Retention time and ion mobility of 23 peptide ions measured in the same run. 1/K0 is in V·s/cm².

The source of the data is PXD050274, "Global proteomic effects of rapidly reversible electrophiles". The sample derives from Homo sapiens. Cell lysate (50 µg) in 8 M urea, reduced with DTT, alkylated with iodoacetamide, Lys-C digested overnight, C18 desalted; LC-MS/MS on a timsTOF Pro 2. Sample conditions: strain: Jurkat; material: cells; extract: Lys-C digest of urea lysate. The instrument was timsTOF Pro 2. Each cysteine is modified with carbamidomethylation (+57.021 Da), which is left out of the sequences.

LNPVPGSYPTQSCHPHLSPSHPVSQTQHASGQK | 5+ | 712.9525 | 22.1 min | 1.004
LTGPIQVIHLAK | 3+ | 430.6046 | 32.6 min | 0.792
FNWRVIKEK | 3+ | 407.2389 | 25.9 min | 0.741
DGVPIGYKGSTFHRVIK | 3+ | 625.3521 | 25.0 min | 0.903
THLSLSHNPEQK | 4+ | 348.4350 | 16.9 min | 0.715
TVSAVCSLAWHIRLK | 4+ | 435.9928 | 34.8 min | 0.740
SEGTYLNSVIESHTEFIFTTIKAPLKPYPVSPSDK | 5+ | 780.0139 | 45.5 min | 1.055
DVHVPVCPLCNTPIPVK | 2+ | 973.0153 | 35.8 min | 1.170
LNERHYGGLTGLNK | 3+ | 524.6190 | 21.3 min | 0.816
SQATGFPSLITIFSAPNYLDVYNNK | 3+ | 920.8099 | 54.3 min | 1.016
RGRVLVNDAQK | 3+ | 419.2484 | 13.2 min | 0.774
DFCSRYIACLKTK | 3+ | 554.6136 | 29.1 min | 0.833
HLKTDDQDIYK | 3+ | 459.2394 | 17.4 min | 0.771
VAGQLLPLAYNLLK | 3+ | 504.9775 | 47.4 min | 0.841
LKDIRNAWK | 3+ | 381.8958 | 21.9 min | 0.708
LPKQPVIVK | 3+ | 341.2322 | 22.2 min | 0.712
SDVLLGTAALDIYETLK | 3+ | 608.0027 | 51.0 min | 0.890
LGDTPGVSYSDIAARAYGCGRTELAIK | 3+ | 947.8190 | 35.7 min | 1.148
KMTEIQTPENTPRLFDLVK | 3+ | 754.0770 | 35.6 min | 0.927
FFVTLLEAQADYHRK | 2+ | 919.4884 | 35.8 min | 1.204
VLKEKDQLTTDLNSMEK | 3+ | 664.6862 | 26.7 min | 0.902
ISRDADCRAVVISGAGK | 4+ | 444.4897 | 20.3 min | 0.809
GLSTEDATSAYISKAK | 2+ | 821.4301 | 25.6 min | 1.123